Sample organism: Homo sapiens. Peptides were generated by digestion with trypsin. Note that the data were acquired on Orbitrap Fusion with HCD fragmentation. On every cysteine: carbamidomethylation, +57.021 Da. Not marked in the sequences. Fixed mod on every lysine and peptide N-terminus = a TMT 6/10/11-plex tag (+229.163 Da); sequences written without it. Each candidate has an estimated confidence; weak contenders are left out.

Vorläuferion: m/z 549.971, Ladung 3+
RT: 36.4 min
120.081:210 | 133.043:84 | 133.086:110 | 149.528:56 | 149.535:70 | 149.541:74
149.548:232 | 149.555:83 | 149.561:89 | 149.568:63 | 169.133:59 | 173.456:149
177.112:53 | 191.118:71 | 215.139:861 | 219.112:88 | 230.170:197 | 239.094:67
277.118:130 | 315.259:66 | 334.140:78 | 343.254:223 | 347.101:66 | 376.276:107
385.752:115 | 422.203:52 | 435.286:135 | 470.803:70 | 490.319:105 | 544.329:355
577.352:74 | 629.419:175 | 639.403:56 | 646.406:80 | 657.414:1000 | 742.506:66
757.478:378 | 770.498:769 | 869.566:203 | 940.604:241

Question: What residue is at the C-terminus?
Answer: Residue: valine (V).

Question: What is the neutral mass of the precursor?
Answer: Neutral mass = 3 × (m/z − 1.00728) = 1646.891 Da.

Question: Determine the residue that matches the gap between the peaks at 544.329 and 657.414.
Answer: The residue mass of leucine or isoleucine (L/I) is 113.084, which matches the gap of 113.085.

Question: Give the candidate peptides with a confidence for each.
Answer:
1. LGGSLIVAFEGCPV (confidence 99%)

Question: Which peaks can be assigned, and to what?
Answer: imm(F) = 120.081; imm(C(cam)) = 133.043; internal-AF-CO = 191.118; y2+ = 215.139; internal-AF = 219.112; cleaved tag = 230.170; internal-FE = 277.118; a1+ = 315.259; internal-FEG = 334.140; b1+ = 343.254; internal-EGC = 347.101; b4+ = 544.329; a5+ = 629.419; b5-H2O+ = 639.403; b5+ = 657.414; a6+ = 742.506; b6+ = 770.498; b7+ = 869.566; b8+ = 940.604